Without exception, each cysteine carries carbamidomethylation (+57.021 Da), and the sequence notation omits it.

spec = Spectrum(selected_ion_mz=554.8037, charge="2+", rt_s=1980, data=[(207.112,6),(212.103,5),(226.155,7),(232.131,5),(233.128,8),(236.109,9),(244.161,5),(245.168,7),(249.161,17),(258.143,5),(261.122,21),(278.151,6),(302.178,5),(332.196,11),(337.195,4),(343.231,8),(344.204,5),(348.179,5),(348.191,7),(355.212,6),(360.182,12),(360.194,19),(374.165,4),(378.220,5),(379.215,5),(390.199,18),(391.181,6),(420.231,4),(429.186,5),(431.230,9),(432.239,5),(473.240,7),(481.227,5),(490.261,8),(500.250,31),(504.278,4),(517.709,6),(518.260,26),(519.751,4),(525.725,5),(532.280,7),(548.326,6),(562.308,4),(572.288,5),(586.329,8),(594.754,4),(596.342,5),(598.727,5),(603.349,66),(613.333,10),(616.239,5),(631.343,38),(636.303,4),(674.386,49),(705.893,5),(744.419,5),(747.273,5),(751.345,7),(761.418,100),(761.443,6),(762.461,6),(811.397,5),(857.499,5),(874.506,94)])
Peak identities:
- a2, 207.112
- y2-H2O, 226.155
- int(PY-CO), 233.128
- int(PY), 261.122
- y5^2, 302.178
- y3, 343.231
- b3, 348.191
- int(PYV), 360.194
- int(APYV), 431.230
- y5, 603.349
- y6, 674.386
- y7, 761.418
- y8, 874.506
Matches:
  AYLSAPYVPK (prob. 99%)
Modified residues: none | Monoisotopic mass: 1107.5964 Da | Precursor mass error: -3.2 ppm | Explained intensity: 50% | Bonds covered: 5 of 9 | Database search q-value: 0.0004 | Protein match: SCO1/SenC family protein (CCNA_00249, A0A0H3C446) | Residues: 114-123 | Protein's organism: Caulobacter vibrioides | Observed mass: 1107.593 Da

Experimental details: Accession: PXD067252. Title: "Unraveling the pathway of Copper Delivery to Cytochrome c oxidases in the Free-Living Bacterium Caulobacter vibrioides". Organism of origin: Caulobacter vibrioides NA1000. Recorded for this sample: strain: NA1000; material: whole cells. Protease used: trypsin. Data acquired on timsTOF Pro.